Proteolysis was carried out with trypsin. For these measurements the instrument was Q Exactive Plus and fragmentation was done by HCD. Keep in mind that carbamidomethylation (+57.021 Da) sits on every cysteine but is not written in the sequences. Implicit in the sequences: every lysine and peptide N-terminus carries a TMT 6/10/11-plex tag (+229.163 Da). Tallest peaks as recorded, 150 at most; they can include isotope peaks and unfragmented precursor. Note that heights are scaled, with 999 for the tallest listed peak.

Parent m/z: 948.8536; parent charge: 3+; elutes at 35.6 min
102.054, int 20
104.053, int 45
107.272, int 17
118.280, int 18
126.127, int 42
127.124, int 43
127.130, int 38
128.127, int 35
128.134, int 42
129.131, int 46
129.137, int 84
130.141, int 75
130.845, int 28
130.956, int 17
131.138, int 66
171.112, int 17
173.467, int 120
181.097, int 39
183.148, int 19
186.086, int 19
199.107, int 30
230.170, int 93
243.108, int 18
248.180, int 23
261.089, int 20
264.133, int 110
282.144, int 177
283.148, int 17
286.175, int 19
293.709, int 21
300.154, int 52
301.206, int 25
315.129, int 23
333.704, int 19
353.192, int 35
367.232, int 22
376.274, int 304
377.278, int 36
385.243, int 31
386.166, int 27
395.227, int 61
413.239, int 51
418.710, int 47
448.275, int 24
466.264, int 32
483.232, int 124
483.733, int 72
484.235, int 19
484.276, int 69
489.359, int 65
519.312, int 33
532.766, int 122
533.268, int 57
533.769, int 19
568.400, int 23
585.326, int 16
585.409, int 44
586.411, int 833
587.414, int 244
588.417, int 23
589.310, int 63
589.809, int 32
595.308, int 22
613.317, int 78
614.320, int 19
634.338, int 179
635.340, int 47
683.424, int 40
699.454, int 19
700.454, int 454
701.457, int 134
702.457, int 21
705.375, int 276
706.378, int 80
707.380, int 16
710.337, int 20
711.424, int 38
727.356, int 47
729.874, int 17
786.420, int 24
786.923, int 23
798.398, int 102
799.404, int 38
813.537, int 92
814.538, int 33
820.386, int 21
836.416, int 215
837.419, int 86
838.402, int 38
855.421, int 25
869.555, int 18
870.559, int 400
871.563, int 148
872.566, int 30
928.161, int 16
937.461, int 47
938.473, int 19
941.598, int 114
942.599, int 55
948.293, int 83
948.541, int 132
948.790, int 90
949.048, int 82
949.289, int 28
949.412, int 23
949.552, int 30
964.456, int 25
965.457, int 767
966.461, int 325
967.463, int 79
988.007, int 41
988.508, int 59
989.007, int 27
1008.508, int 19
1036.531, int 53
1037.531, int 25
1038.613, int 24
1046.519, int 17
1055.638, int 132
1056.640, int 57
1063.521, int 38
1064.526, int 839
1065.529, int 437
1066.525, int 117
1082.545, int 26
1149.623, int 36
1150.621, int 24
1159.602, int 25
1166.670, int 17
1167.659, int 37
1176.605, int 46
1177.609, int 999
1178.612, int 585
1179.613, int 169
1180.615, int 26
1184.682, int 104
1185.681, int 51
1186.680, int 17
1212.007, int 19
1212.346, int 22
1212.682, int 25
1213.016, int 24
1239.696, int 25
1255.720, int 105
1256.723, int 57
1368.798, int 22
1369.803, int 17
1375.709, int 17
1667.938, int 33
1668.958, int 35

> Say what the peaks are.
376.274 y1, 489.359 y2, 586.411 y3, 293.709 y3++, 700.454 y4, 813.537 y5, 870.559 y6, 941.598 y7, 1055.638 y8, 1184.682 y9, 1255.720 y10, 1368.798 y11, 1667.938 y14, 301.206 b1, 448.275 b2, 519.312 b3, 634.338 b4, 705.375 b5, 836.416 b6, 965.457 b7, 1064.526 b8, 1177.609 b9, 1375.709 b11, 568.400 y3-H2O, 683.424 y4-NH3, 1038.613 y8-NH3, 1166.670 y9-H2O, 1167.659 y9-NH3, 1046.519 b8-H2O, 1159.602 b9-H2O, 937.461 a7, 1036.531 a8, 171.112 internal GL, 181.097 internal PT-H2O, 186.086 internal NA, 199.107 internal PT, 243.108 internal NAG, 261.089 internal ME, 282.144 internal PTT-H2O, 286.175 internal TLA, 300.154 internal PTT, 315.129 internal AEN, 386.166 internal AENA, 413.239 internal IPTT, 484.276 internal PTTLA, 613.317 internal PTTLAE, 102.054 immonium E, 104.053 immonium M, 230.170 cleaved tag, 126.127 reporter, 127.124 reporter, 127.130 reporter, 128.127 reporter, 128.134 reporter, 129.131 reporter, 129.137 reporter, 130.141 reporter, 131.138 reporter, 283.148 internal PTT-H2O iso1, 377.278 y1 iso1, 587.414 y3 iso1, 588.417 y3 iso2, 614.320 internal PTTLAE iso1, 635.340 b4 iso1, 701.457 y4 iso1, 702.457 y4 iso2, 706.378 b5 iso1, 707.380 b5 iso2, 814.538 y5 iso1, 837.419 b6 iso1, 871.563 y6 iso1, 872.566 y6 iso2, 942.599 y7 iso1, 966.461 b7 iso1, 967.463 b7 iso2, 1037.531 a8 iso1, 1056.640 y8 iso1, 1065.529 b8 iso1, 1066.525 b8 iso2, 1178.612 b9 iso1, 1179.613 b9 iso2, 1180.615 b9 iso3, 1185.681 y9 iso1, 1186.680 y9 iso2, 1256.723 y10 iso1, 1369.803 y11 iso1

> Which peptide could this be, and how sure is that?
AFADAMEVIPTTLAENAGLNPIK [99%]

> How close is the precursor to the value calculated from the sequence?
The theoretical m/z is 948.8576, which gives an error of -4.2 ppm.

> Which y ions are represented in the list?
y1, y2, y3, y4, y5, y6, y7, y8, y9, y10, y11 and y14.

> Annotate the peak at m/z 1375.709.
At m/z 1375.709 the ion is b11, which denotes the first 11 residues (AFADAMEVIPT), charge 1+.

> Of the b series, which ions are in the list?
b1, b2, b3, b4, b5, b6, b7, b8, b9 and b11.